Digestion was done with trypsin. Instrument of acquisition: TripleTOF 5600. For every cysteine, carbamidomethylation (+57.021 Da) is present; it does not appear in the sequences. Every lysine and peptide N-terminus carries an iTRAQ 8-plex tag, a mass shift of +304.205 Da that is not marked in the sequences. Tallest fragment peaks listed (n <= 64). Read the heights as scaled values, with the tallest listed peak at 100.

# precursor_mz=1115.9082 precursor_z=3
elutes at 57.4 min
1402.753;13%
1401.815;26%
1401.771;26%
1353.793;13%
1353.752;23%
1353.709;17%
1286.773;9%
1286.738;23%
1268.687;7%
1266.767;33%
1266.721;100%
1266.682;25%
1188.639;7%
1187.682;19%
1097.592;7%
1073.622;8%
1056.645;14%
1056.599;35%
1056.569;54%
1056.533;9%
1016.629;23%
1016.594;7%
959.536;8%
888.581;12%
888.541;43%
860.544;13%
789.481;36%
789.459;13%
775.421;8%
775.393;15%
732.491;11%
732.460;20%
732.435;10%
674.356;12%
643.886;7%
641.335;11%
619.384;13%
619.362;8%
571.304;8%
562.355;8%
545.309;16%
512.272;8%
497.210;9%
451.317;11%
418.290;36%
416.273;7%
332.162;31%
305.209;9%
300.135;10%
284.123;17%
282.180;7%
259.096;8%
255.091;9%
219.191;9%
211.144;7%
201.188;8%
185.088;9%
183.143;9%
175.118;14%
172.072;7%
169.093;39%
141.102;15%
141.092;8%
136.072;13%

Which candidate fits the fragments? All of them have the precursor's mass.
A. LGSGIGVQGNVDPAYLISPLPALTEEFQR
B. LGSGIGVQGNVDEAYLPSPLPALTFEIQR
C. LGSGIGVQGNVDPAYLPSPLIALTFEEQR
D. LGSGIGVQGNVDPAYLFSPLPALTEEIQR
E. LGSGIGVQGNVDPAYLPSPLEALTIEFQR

D, which is LGSGIGVQGNVDPAYLFSPLPALTEEIQR.

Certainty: 99%
Fragment ions:
175.118,y(1)
545.309,y(4)
674.356,y(5)
775.393,y(6)
1056.569,y(9)
1266.721,y(11)
1353.752,y(12)
418.290,b(1)
562.355,b(3)
619.362,b(4)
732.460,b(5)
789.481,b(6)
888.541,b(7)
1016.594,b(8)
1073.622,b(9)
1187.682,b(10)
1286.738,b(11)
1401.771,b(12)
1056.599,b(9)-NH3
172.072,int. GN
211.144,int. PL
282.180,int. LPA
284.123,int. DPA
332.162,int. PAY
512.272,int. PALTE